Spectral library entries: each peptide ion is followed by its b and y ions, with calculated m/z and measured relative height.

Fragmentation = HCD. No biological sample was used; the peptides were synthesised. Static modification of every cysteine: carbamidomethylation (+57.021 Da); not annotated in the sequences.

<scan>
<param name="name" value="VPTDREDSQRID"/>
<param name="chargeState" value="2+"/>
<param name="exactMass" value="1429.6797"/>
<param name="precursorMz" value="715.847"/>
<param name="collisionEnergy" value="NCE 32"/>
<x>197.128 247.129 509.749 514.736 569.304 592.786 617.787 618.321 649.328 666.313 733.348 813.374 862.390 1028.464</x>
<rel_int>476 440 8320 441 708 10000 421 5400 3337 1425 636 5718 876 675</rel_int>
<annotation>"b2" "y2" "y8^2" "b9^2" "b5" "b10^2" "y10^2" "y5" "b11^2" "y11^2" "y6" "b7" "y7" "b9"</annotation>
</scan>

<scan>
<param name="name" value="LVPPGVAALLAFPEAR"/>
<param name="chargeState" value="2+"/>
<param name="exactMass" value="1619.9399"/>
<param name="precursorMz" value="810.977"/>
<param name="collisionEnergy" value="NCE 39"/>
<x>175.119 213.160 246.156 310.213 472.251 579.338 619.320 656.375 690.357 704.901 803.441 916.525 987.562 1058.599 1157.668 1214.689 1311.742 1408.795</x>
<rel_int>10000 2452 4529 1322 2744 659 2727 736 4744 7158 4817 3682 4055 6064 886 3008 4370 778</rel_int>
<annotation>"y1" "b2" "y2" "b3" "y4" "y11^2" "y5" "y13^2" "y6" "y14^2" "y7" "y8" "y9" "y10" "y11" "y12" "y13" "y14"</annotation>
</scan>

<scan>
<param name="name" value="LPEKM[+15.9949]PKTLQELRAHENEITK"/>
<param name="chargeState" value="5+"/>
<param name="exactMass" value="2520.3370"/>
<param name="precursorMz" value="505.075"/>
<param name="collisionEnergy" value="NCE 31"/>
<x>147.113 211.144 248.160 340.187 361.245 367.190 404.223 471.260 490.287 527.618 527.802 561.300 596.998 604.330 605.831 636.350 656.352 670.352 678.026 685.362 721.041 728.060 733.373 734.381 771.074 790.923 841.447 954.021</x>
<rel_int>10000 1350 8125 332 2251 270 3311 850 1562 685 486 1534 1135 2162 3501 3918 592 1868 638 1906 1464 2869 932 3311 2236 1404 2343 1234</rel_int>
<annotation>"y1" "b2" "y2" "b3" "y3" "y6^2" "y10^3" "b8^2" "y4" "y13^3" "b9^2" "y14^3" "b15^3" "y5" "y10^2" "y16^3" "b11^2" "y11^2" "b17^3" "y17^3" "b18^3" "y18^3" "y6" "y12^2" "y19^3" "y13^2" "y14^2" "y16^2"</annotation>
</scan>

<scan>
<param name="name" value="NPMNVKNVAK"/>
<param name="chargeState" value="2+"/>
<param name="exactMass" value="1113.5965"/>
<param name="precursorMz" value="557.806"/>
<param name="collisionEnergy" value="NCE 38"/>
<x>147.113 212.103 218.150 317.218 343.143 386.737 431.261 452.258 457.186 500.784 556.255 559.356 658.425 684.350 772.468 798.393 897.461 903.508 1000.561</x>
<rel_int>5430 2205 4346 1024 3894 873 3723 1908 950 10000 1082 3938 2805 684 7090 520 570 4492 702</rel_int>
<annotation>"y1" "b2" "y2" "y3" "b3" "y7^2" "y4" "y8^2" "b4" "y9^2" "b5" "y5" "y6" "b6" "y7" "b7" "b8" "y8" "y9"</annotation>
</scan>

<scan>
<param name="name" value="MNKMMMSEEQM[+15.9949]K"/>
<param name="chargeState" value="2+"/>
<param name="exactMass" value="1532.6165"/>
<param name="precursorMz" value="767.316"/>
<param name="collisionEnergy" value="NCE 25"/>
<x>246.091 374.186 505.226 636.267 644.774 701.795 767.307 767.324 898.365 1029.405 1160.445</x>
<rel_int>475 389 846 596 1639 400 10000 10000 1053 632 1455</rel_int>
<annotation>"b2" "b3" "b4" "b5" "y10^2" "y11^2" "b6" "y6" "y7" "y8" "y9"</annotation>
</scan>

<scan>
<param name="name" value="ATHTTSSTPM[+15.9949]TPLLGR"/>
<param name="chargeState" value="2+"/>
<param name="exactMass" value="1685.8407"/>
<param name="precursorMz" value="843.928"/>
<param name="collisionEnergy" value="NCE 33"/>
<x>173.092 175.119 232.140 310.151 345.224 411.199 458.309 512.246 555.361 599.278 615.277 656.409 686.310 757.885 787.358 808.409 900.497 1001.545 1031.446 1088.577 1132.494 1175.609 1229.547 1276.657 1377.704 1455.715</x>
<rel_int>214 1725 2551 10000 981 7231 277 2233 5249 1825 298 948 678 4045 1444 554 8208 2306 322 2896 298 4399 339 6006 4946 238</rel_int>
<annotation>"b2" "y1" "y2" "b3" "y3" "b4" "y4" "b5" "y5" "b6" "b12^2" "y6" "b7" "y14^2" "b8" "y15^2" "y8" "y9" "b10" "y10" "b11" "y11" "b12" "y12" "y13" "b14"</annotation>
</scan>

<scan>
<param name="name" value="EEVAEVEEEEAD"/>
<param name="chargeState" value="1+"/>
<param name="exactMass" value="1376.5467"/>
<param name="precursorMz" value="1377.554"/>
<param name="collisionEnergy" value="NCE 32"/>
<x>205.082 259.092 358.161 429.198 558.241 657.309 786.352 915.394</x>
<rel_int>374 10000 7563 5742 7075 2052 1338 613</rel_int>
<annotation>"y2" "b2" "b3" "b4" "b5" "b6" "b7" "b8"</annotation>
</scan>

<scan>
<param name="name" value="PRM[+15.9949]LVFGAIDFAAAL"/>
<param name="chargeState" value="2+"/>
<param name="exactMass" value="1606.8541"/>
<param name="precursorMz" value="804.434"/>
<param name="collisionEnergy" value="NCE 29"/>
<x>132.102 203.139 254.161 274.176 345.213 401.197 409.223 444.742 492.282 501.284 514.281 558.797 607.309 613.349 632.331 667.850 703.368 738.887 760.417 817.439 888.476 995.520 1001.560 1116.587 1263.655 1334.693 1405.730 1476.767</x>
<rel_int>643 1364 184 471 169 107 226 1342 145 725 462 10000 64 1689 4167 3914 2170 568 812 330 1393 72 1068 2131 502 750 470 136</rel_int>
<annotation>"y1" "y2" "b2" "y3" "y4" "b3" "b7^2" "b8^2" "y5" "b9^2" "b4" "b10^2" "y6" "b5" "b11^2" "b12^2" "b13^2" "b14^2" "b6" "b7" "b8" "y10" "b9" "b10" "b11" "b12" "b13" "b14"</annotation>
</scan>

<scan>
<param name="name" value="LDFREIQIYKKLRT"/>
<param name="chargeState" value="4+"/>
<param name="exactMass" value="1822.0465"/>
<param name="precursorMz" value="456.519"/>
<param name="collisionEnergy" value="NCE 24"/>
<x>120.066 229.118 259.176 266.648 323.224 331.169 350.554 387.711 388.248 389.251 404.756 431.263 451.740 461.298 483.296 517.346 525.327 532.319 570.661 581.869 645.441 646.390 661.330 774.414 808.504 902.473 921.588 1015.557</x>
<rel_int>15 449 63 16 45 40 21 41 32 73 134 47 80 259 122 188 399 4807 10000 63 113 36 122 32 85 73 18 24</rel_int>
<annotation>"y1" "b2" "y4^2" "b4^2" "y5^2" "b5^2" "y8^3" "b6^2" "y9^3" "y3" "y6^2" "y10^3" "b7^2" "y7^2" "y11^3" "y4" "y8^2" "y12^3" "y13^3" "y9^2" "y5" "y10^2" "b5" "b6" "y6" "b7" "y7" "b8"</annotation>
</scan>

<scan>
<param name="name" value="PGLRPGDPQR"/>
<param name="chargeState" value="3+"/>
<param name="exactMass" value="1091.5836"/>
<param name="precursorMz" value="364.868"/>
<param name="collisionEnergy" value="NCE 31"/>
<x>155.081 175.119 200.619 212.637 268.166 303.178 335.169 347.188 400.230 413.220 469.762 498.273 669.331 693.368</x>
<rel_int>787 2627 384 308 231 325 415 1119 10000 464 1244 7861 852 578</rel_int>
<annotation>"b2" "y1" "y3^2" "b4^2" "b3" "y2" "y6^2" "b7^2" "y3" "y7^2" "y8^2" "y9^2" "y6" "b7"</annotation>
</scan>

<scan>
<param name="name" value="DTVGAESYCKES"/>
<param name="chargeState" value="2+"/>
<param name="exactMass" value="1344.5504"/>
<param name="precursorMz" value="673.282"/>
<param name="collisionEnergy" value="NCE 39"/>
<x>106.050 217.082 235.092 316.150 363.187 373.172 444.209 523.218 573.251 660.284 686.281 773.313 902.356 973.393 1030.415 1129.483</x>
<rel_int>771 10000 203 277 5010 1880 560 3052 145 63 795 943 559 287 1246 133</rel_int>
<annotation>"y1" "b2" "y2" "b3" "y3" "b4" "b5" "y4" "b6" "b7" "y5" "y6" "y7" "y8" "y9" "y10"</annotation>
</scan>

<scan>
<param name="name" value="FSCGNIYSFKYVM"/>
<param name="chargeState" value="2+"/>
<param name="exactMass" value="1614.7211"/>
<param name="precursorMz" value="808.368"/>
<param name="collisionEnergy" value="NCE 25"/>
<x>150.058 235.108 249.127 395.138 412.190 452.160 540.285 566.203 679.287 684.308 687.353 691.318 733.842 734.834 774.385 842.350 929.382 937.449 1050.533 1076.451 1164.576 1204.546 1221.597 1367.609 1381.628 1466.677 1468.660</x>
<rel_int>4001 3171 5161 1295 760 755 4966 2942 5737 4050 2517 1168 2100 354 5674 2229 924 10000 2072 1613 1151 2013 3335 3884 1641 1161 797</rel_int>
<annotation>"y1" "b2" "y2" "b3" "y3" "b4" "y4" "b5" "b6" "b11^2" "y5" "y11^2" "b12^2" "y12^2" "y6" "b7" "b8" "y7" "y8" "b9" "y9" "b10" "y10" "b11" "y11" "b12" "y12"</annotation>
</scan>

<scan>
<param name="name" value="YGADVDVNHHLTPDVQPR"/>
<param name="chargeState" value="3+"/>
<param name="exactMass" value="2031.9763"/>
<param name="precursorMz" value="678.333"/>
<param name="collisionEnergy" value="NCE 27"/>
<x>175.119 221.092 272.172 292.129 356.193 400.230 406.717 407.156 499.299 506.225 531.788 554.744 600.318 611.286 614.326 621.251 657.339 661.810 706.873 711.378 764.387 767.850 812.426 813.921 817.384 871.434 881.413 906.953 925.510 935.464 971.422 1062.569 1108.481 1199.628 1313.671 1322.612</x>
<rel_int>92 5771 345 1741 1301 262 321 2756 2279 931 688 1159 829 1528 255 629 1527 2869 2327 6162 9238 493 3250 5010 504 7505 138 6230 1760 10000 360 1148 355 221 85 109</rel_int>
<annotation>"y1" "b2" "y2" "b3" "y6^2" "y3" "y7^2" "b4" "y4" "b5" "y9^2" "b10^2" "y10^2" "b11^2" "y5" "b6" "y11^2" "b12^2" "y12^2" "y6" "y13^2" "b14^2" "y7" "y14^2" "b15^2" "y15^2" "b16^2" "y16^2" "y8" "y17^2" "b9" "y9" "b10" "y10" "y11" "b12"</annotation>
</scan>

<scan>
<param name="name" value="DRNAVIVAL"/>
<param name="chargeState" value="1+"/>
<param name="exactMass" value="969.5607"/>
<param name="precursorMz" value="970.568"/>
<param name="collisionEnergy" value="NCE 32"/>
<x>272.135 386.178 457.215 556.284 669.368 768.436 839.473 855.541</x>
<rel_int>1135 799 557 903 1096 1074 1804 10000</rel_int>
<annotation>"b2" "b3" "b4" "b5" "b6" "b7" "b8" "y8"</annotation>
</scan>